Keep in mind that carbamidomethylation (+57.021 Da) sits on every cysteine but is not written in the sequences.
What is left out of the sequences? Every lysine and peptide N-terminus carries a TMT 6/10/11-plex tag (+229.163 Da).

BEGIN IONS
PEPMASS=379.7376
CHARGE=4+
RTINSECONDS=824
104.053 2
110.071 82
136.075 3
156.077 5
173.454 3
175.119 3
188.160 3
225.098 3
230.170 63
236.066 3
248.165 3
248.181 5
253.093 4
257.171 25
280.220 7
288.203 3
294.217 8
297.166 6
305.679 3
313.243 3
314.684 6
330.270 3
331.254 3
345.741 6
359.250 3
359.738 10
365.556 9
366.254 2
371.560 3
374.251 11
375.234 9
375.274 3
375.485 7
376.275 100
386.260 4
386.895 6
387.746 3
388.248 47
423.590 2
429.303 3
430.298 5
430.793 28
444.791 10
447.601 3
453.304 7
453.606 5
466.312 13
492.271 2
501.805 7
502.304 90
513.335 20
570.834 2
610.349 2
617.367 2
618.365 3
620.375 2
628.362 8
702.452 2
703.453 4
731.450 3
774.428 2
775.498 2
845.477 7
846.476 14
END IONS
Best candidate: KMGIDHK
Posterior probability: 99%
Modifications: only the fixed ones
Elemental formula: C59[13C]12H121N14[15N]3O16S
Mass error: +0.1 ppm
Backbone bonds with an ion: 6 of 6
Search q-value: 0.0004
Protein's organism: Homo sapiens
Precursor neutral mass: 1514.921 Da
Residues the ladder does not order: none
Peaks accounted for: 376.28 y1+; 513.34 y2+; 257.17 y2++; 628.36 y3+; 314.68 y3++; 294.22 b1++; 359.74 b2++; 388.25 b3++; 444.79 b4++; 502.30 b5++; 570.83 b6++; 359.25 y1-NH3+; 610.35 y3-H2O+; 305.68 y3-H2O++; 375.23 p-H2O++++; 225.10 int. DH-CO; 253.09 int. DH; 104.05 immonium M; 110.07 immonium H; 230.17 intact tag; 375.49 p-H2O++++ 13C

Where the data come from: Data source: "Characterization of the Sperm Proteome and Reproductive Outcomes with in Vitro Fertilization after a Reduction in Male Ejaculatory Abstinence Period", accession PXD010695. In terms of species, the sample is from Homo sapiens. Recorded for this sample: material: sperm from semen; clinical group: normal. Enzyme used for proteolysis: trypsin. MS instrument: Orbitrap Fusion | fragmentation: HCD.